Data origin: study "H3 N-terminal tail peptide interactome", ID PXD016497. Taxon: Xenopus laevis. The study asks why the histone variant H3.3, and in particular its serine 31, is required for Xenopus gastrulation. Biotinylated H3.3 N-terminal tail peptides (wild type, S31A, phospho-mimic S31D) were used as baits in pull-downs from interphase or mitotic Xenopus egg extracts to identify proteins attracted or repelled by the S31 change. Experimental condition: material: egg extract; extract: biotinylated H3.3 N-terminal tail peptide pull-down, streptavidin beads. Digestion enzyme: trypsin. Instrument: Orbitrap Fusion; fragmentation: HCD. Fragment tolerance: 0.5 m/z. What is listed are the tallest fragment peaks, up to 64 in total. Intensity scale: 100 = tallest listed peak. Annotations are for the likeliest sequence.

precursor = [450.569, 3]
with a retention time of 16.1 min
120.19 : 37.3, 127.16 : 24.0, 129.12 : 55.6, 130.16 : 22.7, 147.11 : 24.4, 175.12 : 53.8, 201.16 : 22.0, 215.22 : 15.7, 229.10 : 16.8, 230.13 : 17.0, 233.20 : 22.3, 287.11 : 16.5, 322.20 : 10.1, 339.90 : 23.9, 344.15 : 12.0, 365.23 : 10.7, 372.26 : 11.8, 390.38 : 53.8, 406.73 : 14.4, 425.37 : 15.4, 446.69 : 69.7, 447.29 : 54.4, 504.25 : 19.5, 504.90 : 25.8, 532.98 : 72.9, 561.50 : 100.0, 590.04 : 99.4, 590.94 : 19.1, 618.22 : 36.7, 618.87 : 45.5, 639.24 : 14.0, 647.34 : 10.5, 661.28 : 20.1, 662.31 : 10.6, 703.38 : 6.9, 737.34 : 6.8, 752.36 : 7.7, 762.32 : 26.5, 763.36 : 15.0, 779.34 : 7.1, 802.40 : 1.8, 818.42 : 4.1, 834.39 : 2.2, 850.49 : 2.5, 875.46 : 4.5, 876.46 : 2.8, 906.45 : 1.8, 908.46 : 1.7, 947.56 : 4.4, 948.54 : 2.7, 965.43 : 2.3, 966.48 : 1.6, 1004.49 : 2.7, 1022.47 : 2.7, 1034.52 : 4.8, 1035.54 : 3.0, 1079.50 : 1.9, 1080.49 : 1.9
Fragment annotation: 175.12 [y1], 339.90 [y5^2], 779.34 [y6], 390.38 [y6^2], 446.69 [y7^2], 504.25 [y8^2], 532.98 [y9^2], 561.50 [y10^2], 590.04 [y11^2], 618.22 [y12^2], 647.34 [y13^2], 229.10 [b4], 661.28 [y5-NH3], 762.32 [y6-NH3], 875.46 [y7-NH3], 201.16 [a4], 120.19 [immonium F], 662.31 [y5-NH3 iso1], 763.36 [y6-NH3 iso1], 876.46 [y7-NH3 iso1]
Putative peptide: GGGGGGDITFVTRR, 0.99
Modifications: none | Backbone bonds with an ion: 10 of 13 | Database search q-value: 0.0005 | From protein: Myosin-9 (myh9.L, O93522) | Measured neutral mass: 1348.685 Da